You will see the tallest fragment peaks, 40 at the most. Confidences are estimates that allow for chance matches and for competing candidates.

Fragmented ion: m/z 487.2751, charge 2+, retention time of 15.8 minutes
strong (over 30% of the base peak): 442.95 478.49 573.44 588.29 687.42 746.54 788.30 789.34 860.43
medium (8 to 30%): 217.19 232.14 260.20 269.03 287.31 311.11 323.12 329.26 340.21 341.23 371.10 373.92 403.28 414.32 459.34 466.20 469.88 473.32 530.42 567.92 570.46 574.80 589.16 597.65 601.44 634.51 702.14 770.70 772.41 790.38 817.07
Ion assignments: 232.14 = y2+ +GR, 403.28 = y3+ +K[+43.0058], 573.44 = y5+ +GL, 287.31 = y5++, 702.14 = y6+ +E, 789.34 = y7+ +S, 860.43 = y8+ +A, 772.41 = y7-NH3+, 478.49 = precursor-H2O++, 790.38 = y7+ M+1
What it could be:
  IASEGLK[+43.0058]GR (confidence 0.85)
Modified residues: carbamylation on K7
Calculated mass: 972.5352 Da
Error: +0.4 ppm
Explained intensity: 33%
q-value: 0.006
Precursor neutral mass: 972.536 Da

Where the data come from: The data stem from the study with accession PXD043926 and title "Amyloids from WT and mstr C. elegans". Organism(s): Caenorhabditis elegans. Sample details: strain: N2; genotype: wild type; material: whole worms; time: young adult; extract: amyloid enrichment (water-recovered, NaCl-precipitated insoluble fraction). Proteins were proteolysed with trypsin. The instrument in this experiment was Orbitrap Fusion Lumos; ions were fragmented by HCD. Fragment tolerance: 0.5 m/z.